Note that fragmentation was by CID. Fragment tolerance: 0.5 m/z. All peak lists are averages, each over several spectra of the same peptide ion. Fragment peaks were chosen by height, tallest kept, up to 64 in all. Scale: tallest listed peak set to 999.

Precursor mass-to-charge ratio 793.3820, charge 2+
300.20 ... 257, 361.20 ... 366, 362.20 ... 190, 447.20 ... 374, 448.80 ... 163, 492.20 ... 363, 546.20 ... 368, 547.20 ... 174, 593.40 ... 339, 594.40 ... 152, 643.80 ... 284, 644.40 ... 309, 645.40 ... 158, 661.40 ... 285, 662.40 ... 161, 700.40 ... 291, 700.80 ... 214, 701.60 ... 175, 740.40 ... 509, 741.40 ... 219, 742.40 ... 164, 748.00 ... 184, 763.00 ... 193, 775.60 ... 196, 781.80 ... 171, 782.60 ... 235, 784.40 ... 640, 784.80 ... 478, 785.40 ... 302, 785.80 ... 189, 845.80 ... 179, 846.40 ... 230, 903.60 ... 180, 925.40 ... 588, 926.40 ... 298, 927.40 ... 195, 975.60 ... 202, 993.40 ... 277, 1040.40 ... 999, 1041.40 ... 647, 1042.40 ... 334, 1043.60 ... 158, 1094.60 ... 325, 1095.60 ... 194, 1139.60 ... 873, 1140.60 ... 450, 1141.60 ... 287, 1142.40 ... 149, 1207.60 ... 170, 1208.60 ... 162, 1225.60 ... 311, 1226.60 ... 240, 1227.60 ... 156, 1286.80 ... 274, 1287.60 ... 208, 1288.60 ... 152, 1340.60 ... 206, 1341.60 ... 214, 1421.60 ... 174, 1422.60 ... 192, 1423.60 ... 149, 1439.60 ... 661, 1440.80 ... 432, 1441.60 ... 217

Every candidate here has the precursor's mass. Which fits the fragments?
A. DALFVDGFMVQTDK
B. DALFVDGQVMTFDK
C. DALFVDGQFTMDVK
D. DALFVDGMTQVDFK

Which one? C, DALFVDGQFTMDVK.

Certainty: 99%
Assigned peaks: y3 at 361.20 | y4 at 492.20 | y5 at 593.40 | y6 at 740.40 | y8 at 925.40 | y9 at 1040.40 | y10 at 1139.60 | y11 at 1286.80 | y11 2+ at 643.80 | b3 at 300.20 | b4 at 447.20 | b5 at 546.20 | b6 at 661.40 | b8 at 846.40 | b9 at 993.40 | b10 at 1094.60 | b11 at 1225.60 | b12 at 1340.60 | b13 at 1439.60 | b11-H2O at 1207.60 | b13-H2O at 1421.60 | b13-NH3 at 1422.60 | b7-H2O or y12 2+ at 700.40 | prec-H2O 2+ at 784.40 | b5 isotope at 547.20 | y5 isotope at 594.40 | b6 isotope at 662.40 | y6 isotope at 741.40 | y8 isotope at 926.40 | y9 isotope at 1041.40 | b10 isotope at 1095.60 | y10 isotope at 1140.60 | b11-H2O isotope at 1208.60 | b11 isotope at 1226.60 | b12 isotope at 1341.60 | b13-NH3 isotope at 1423.60